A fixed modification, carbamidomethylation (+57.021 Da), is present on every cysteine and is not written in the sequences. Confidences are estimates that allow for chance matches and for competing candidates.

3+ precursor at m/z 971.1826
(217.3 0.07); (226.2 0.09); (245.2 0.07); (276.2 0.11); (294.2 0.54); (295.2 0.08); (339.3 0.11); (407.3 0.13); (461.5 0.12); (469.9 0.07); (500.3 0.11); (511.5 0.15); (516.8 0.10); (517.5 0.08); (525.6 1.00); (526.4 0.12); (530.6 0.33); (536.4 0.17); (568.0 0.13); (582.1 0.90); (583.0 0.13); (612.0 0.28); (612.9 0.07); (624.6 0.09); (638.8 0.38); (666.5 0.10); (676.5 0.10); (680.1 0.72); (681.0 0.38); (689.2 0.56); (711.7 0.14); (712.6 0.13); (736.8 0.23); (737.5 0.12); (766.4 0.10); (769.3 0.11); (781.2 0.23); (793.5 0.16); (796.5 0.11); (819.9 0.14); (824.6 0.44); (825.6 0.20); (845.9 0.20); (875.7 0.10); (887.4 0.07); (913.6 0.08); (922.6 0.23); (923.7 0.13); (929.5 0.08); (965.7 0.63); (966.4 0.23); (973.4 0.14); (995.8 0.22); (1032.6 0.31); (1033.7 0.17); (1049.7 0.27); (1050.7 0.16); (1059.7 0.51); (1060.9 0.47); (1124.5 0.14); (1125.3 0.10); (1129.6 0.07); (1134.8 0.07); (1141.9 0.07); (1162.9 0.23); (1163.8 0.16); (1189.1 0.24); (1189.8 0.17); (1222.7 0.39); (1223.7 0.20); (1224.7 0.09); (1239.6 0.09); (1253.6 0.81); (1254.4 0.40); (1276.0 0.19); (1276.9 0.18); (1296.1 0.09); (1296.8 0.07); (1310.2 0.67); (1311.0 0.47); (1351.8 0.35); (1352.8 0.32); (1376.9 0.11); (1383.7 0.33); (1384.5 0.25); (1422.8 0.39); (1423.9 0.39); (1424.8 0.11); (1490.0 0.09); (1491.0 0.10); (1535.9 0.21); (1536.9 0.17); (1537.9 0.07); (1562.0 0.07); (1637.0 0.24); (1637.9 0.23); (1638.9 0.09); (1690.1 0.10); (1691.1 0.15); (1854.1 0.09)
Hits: {"PFVRPNLPQLLTLAEYHEQEEIFK": "99%"}
Calculated mass: 2910.5280 Da | Mass error: -0.7 ppm | Share of listed intensity explained: 62% | Bond coverage: 18 of 23 | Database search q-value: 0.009 | From protein: Serine/threonine-protein kinase tousled-like 1 (TLK1, Q9UKI8) | Observed mass: 2910.526 Da
Annotation:
  217.3 a2
  245.2 b2
  276.2 y2-H2O
  294.2 y2
  407.3 y3
  461.5 b8++
  500.3 b4
  525.6 b9++
  530.6 y8++
  536.4 y4
  582.1 b10++
  612.0 y9++
  638.8 b11++
  676.5 y10++
  680.1 b12-H2O++
  689.2 b12++
  736.8 b13-H2O++
  781.2 b14++
  793.5 y6
  824.6 b7
  825.6 b7 iso1
  845.9 b15++
  875.7 y14++
  922.6 y7
  923.7 y7 iso1
  995.8 b17++
  1049.7 b9
  1050.7 b9 iso1
  1059.7 y8
  1124.5 b19++
  1134.8 a10
  1162.9 b10
  1163.8 b10 iso1
  1189.1 b20++
  1222.7 y9
  1223.7 y9 iso1
  1253.6 b21++
  1276.0 b11 or y21-H2O++
  1351.8 y10
  1352.8 y10 iso1
  1376.9 b12
  1422.8 y11
  1423.9 y11 iso1
  1490.0 b13
  1491.0 b13 iso1
  1535.9 y12
  1536.9 y12 iso1
  1637.0 y13
  1637.9 y13 iso1
  1690.1 b15

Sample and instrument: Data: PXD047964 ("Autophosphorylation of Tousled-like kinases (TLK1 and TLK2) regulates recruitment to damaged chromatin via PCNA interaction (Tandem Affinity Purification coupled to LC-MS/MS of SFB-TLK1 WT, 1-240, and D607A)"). The sample analysed here came from Homo sapiens. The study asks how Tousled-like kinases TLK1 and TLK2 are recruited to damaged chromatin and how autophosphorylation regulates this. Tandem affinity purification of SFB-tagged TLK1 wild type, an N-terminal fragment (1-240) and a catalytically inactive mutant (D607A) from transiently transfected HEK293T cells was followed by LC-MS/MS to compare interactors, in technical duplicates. Conditions of this sample: strain: HEK293T; material: cells; treatment: tandem affinity purification with SFB-TLK1 bait; extract: streptavidin and S-protein affinity purified complexes. The sample was digested using trypsin. Data were collected on Orbitrap Fusion Lumos. Fragment tolerance: 0.5 m/z.